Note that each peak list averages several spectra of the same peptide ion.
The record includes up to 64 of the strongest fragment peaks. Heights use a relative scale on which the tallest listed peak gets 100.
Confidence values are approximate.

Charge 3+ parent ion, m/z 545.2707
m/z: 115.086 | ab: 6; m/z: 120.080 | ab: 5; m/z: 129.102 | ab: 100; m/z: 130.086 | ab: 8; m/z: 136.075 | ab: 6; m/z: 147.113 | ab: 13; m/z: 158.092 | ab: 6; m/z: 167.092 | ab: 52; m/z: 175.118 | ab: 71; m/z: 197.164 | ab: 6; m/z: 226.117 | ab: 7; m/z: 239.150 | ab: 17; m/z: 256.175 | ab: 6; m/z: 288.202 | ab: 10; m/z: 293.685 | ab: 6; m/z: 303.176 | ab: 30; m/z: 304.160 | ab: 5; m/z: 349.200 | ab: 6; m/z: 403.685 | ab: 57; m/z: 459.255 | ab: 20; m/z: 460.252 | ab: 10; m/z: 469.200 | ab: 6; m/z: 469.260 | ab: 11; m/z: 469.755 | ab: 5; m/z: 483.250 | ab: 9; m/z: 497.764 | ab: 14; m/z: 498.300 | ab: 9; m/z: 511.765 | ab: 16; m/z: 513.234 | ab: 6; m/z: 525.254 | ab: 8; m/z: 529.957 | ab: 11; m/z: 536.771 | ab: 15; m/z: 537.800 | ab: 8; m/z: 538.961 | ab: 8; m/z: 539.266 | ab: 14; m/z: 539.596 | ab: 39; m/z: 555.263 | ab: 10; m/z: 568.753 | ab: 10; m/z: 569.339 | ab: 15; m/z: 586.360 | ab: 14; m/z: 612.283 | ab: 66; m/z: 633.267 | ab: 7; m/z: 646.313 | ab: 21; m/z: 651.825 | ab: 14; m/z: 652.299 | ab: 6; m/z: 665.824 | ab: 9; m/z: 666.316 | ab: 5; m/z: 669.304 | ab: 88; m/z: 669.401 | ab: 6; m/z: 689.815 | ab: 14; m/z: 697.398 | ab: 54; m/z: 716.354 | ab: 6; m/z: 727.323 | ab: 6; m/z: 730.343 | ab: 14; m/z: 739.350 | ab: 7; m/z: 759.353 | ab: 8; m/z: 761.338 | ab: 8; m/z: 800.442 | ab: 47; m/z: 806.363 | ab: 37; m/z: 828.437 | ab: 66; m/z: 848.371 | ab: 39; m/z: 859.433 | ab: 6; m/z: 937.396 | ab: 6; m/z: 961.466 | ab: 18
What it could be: {"VRIEAQMHGGGH[+57.0215]ER": "95%"}
Modifications: carbamidomethylation on H12 | Calculated monoisotopic mass: 1632.7903 Da | Share of listed intensity explained: 59% | Bonds covered: 11 of 13 | Protein: Cysteine desulfurase IscS (iscS, P0A6B7) | Position in protein: 224-237 | Order not shown by the fragments: V1-R2, G11-H12
Assignments:
| m/z | ion |
|---|---|
| 120.080 | b2-NH3 2+ |
| 158.092 | y1-NH3 |
| 175.118 | y1 |
| 239.150 | b2-NH3 |
| 256.175 | b2 |
| 304.160 | y2 |
| 349.200 | b6 2+ |
| 403.685 | y7 2+ |
| 469.200 | y8 2+ |
| 483.250 | b8 2+ |
| 498.300 | b4 |
| 511.765 | b9 2+ |
| 539.266 | parent-H2O 3+ |
| 539.596 | parent-NH3 3+ |
| 555.263 | y4 |
| 568.753 | y10 2+ |
| 569.339 | b5 |
| 612.283 | y5 |
| 633.267 | y11 2+ |
| 665.824 | b12 2+ |
| 666.316 | b12 2+ 13C |
| 669.304 | y6 |
| 669.401 | a6 |
| 689.815 | y12 2+ |
| 697.398 | b6 |
| 730.343 | b13 2+ |
| 759.353 | y13-NH3 2+ |
| 800.442 | a7 |
| 806.363 | y7 |
| 828.437 | b7 |
| 937.396 | y8 |

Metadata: The sample comes from Escherichia coli. Fragment ions were generated by HCD.